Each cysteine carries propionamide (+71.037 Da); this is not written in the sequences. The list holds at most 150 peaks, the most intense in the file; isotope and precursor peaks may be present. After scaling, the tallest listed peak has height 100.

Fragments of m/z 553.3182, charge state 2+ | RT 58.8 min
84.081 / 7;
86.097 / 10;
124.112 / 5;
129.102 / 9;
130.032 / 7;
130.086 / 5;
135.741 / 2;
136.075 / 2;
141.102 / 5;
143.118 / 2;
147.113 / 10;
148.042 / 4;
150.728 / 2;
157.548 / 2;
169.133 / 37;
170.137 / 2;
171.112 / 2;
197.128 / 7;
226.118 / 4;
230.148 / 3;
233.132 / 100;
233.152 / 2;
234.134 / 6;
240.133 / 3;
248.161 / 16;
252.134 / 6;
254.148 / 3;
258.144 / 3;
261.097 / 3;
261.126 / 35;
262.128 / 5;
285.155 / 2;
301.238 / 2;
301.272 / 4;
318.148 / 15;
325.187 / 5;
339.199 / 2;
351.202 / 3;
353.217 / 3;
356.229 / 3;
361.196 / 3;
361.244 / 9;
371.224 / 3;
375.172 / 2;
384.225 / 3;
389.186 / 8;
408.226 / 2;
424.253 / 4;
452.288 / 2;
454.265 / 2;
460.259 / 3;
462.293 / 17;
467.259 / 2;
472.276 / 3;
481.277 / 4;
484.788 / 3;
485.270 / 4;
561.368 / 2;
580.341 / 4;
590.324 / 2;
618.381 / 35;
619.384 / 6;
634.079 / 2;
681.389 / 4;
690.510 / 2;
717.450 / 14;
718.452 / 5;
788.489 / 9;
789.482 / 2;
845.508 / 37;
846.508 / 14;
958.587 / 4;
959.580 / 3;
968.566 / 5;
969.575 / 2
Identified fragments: y1 = 147.113 | y2 = 248.161 | y3 = 361.244 | y4 = 462.293 | y6 = 618.381 | y7 = 717.450 | y8 = 788.489 | y9 = 845.508 | y10 = 958.587 | b2 = 261.126 | b3 = 318.148 | b4 = 389.186 | y1-H2O = 129.102 | y1-NH3 = 130.086 | y2-H2O = 230.148 | b2-CH4SO = 197.128 | b3-CH4SO = 254.148 | b4-CH4SO = 325.187 | b5-CH4SO = 424.253 | b6-CH4SO = 481.277 | b7-CH4SO = 580.341 | b8-CH4SO = 681.389 | a2 = 233.132 | int. LG-CO = 143.118 | int. LG = 171.112 | int. GVT-H2O = 240.133 | int. GVT = 258.144 | int. GAVG = 285.155 | imm. K-NH3 = 84.081 | imm. L/I = 86.097 | a2 isotope = 234.134 | b2 isotope = 262.128 | y6 isotope = 619.384 | y7 isotope = 718.452 | y9 isotope = 846.508
Best hit: M[+15.9949]LGAVGVTLTK
Confidence: 0.99
Lower-ranked matches: none found
Molecular formula: C48H88N12O15S
Monoisotopic mass: 1104.6213 Da
Mass error: +0.5 ppm
Intensity explained: 74%
Cleavages seen: 9 of 10
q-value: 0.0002
From protein: Tr-type G domain-containing protein (PANT1444_LOCUS1157, A0A7S0E0A0)
Residues: 297-307
Precursor neutral mass: 1104.622 Da
Order taken from the database: G6-V7

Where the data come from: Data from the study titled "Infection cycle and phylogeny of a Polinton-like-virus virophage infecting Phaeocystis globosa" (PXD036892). Experimental condition: method: Q Exactive HF. Digestion: trypsin. Fragmentation | HCD.